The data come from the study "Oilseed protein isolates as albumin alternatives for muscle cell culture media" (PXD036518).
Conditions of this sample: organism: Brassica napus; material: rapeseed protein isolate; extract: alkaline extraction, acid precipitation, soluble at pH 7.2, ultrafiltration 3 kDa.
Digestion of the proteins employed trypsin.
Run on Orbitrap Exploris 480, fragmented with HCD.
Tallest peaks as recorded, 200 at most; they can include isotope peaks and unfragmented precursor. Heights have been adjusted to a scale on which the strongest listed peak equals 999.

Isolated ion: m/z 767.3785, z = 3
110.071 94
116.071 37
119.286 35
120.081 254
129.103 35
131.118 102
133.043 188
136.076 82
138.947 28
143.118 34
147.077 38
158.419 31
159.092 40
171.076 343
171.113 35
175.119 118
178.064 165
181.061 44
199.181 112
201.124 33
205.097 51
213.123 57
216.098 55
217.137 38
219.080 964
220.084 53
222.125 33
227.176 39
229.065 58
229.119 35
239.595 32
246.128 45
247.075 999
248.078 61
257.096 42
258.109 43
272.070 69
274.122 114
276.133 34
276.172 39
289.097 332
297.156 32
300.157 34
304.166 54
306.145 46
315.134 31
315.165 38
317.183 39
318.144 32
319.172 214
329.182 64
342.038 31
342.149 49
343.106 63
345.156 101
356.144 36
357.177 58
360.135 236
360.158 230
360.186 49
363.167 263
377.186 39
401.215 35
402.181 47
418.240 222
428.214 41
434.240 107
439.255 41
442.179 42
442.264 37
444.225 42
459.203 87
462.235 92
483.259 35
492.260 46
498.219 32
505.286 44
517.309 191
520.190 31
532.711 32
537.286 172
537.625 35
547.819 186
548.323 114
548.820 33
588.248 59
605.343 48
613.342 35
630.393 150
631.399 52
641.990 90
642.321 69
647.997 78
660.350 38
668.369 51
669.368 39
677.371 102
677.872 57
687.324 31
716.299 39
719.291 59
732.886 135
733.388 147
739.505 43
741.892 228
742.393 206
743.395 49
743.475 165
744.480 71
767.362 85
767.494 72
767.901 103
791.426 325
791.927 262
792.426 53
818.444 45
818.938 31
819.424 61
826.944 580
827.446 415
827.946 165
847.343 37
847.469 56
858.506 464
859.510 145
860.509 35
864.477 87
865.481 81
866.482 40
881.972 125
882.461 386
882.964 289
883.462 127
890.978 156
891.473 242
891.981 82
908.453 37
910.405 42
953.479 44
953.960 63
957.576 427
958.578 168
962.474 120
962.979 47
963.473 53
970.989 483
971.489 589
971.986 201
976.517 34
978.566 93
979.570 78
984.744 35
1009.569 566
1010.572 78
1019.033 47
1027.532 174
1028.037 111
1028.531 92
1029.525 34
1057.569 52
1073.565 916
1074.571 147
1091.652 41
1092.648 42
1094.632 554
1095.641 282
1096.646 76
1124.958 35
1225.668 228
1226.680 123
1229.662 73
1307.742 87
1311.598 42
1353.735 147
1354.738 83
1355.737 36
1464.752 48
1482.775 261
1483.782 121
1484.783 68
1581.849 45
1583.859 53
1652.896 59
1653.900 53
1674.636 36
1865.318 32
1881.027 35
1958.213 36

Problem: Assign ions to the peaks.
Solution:
y1+ 175.119
y3+ 319.172
y4+ 418.240
y5+ 517.309
y6+ 630.393
y7+ 743.475
y8+ 858.506
y9+ 957.576
y10+ 1094.632
y10++ 547.819
y11+ 1225.668
y11++ 613.342
y12+ 1353.735
y12++ 677.371
y13+ 1482.775
y13++ 741.892
y14+ 1581.849
y14++ 791.426
y15+ 1652.896
y15++ 826.944
y16++ 890.978
y17++ 970.989
y18++ 1027.532
b2+ 247.075
b3+ 360.158
b4+ 520.190
b6+ 719.291
y4-NH3+ 401.215
y12-H2O++ 668.369
y13-H2O+ 1464.752
y13-H2O++ 732.886
y16-H2O++ 881.972
y16-NH3++ 882.461
y17-NH3++ 962.474
b2-H2O+ 229.065
b3-H2O+ 342.149
a2+ 219.080
AV-CO internal 143.118
AV internal 171.113
LL-CO internal 199.181
VE-CO internal 201.124
LL internal 227.176
VE internal 229.119
IC(cam)-CO internal 246.128
EQ internal 258.109
IC(cam) internal 274.122
C(cam)Q internal 289.097
AVE internal 300.157
VEQ internal 357.177
C(cam)QA internal 360.135
IC(cam)Q internal 402.181
QAVE internal 428.214
C(cam)QAV internal 459.203
imm. H 110.071
imm. C(cam) 133.043
a2+ isotope 220.084
b2+ isotope 248.078
y10++ isotope 548.323
y10++ 2nd isotope 548.820
y6+ isotope 631.399
y12++ isotope 677.872
y13-H2O++ isotope 733.388
y13++ isotope 742.393
y7+ isotope 744.480
y14++ isotope 791.927
y14++ 2nd isotope 792.426
y15++ isotope 827.446
y15++ 2nd isotope 827.946
y8+ isotope 859.510
y8+ 2nd isotope 860.509
y16-NH3++ isotope 882.964
y16-NH3++ 2nd isotope 883.462
y16++ isotope 891.473
y16++ 2nd isotope 891.981
y9+ isotope 958.578
y17-NH3++ isotope 962.979
y17-NH3++ 2nd isotope 963.473
y17++ isotope 971.489
y17++ 2nd isotope 971.986
y18++ isotope 1028.037
y18++ 2nd isotope 1028.531
y10+ isotope 1095.641
y10+ 2nd isotope 1096.646
y11+ isotope 1226.680
y12+ isotope 1354.738
y12+ 2nd isotope 1355.737
y13+ isotope 1483.782
y13+ 2nd isotope 1484.783
y15+ isotope 1653.900

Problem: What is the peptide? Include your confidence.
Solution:
#1 DMIC(cam)QAVEQMHVDLLVVGSR	almost certain, 99%
Further peaks fit a co-eluting peptide: SAFGVPEEIIGLM(ox)R/2 at m/z 767.90, with b3+ 306.145, b4+ 363.167, b5+ 462.235, y4+ 492.260, y5+ 605.343, y7+ 847.469, y8+ 976.517, y9+ 1073.565, y11+ 1229.662